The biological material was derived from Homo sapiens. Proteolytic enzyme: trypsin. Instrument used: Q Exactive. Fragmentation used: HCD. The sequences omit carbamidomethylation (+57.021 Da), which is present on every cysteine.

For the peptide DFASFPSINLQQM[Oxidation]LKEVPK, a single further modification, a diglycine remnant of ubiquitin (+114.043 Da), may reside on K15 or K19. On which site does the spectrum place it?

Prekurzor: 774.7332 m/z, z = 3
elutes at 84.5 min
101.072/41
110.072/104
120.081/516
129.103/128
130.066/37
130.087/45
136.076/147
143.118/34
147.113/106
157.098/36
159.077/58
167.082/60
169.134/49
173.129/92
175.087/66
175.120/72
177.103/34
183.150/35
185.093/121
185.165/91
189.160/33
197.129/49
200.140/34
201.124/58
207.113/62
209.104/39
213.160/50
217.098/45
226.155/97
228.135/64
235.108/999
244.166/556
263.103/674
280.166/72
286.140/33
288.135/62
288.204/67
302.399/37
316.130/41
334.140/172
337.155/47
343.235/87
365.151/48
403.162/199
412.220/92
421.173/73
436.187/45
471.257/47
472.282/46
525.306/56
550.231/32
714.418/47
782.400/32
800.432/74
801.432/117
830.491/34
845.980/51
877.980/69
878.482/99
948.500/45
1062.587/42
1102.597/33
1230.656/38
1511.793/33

The modification sits at K15, so the peptide is DFASFPSINLQQM[Oxidation]LK[GG]EVPK. On the basis of y1 at 147.113, y2 at 244.166 and y3 at 343.235, the site that fits is K15, not K19.

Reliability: high
Marked peaks: 147.113 y1, 244.166 y2, 343.235 y3, 472.282 y4, 714.418 y5, 1102.597 y8, 1230.656 y9, 877.980 y14 2+, 263.103 b2, 334.140 b3, 421.173 b4, 129.103 y1-H2O, 130.087 y1-NH3, 226.155 y2-H2O, 845.980 y14-CH4SO 2+, 316.130 b3-H2O, 403.162 b4-H2O, 550.231 b5-H2O, 235.108 a2, 157.098 int PS-CO, 159.077 int AS, 167.082 int PS-H2O, 169.134 int VP-CO, 173.129 int SI-CO, 185.093 int PS, 197.129 int VP, 200.140 int IN-CO, 201.124 int SI, 228.135 int IN, 412.220 int PSIN, 471.257 int K[GG]EV, 525.306 int PSINL, 101.072 imm. Q, 120.081 imm. F, 878.482 y14 2+ M+1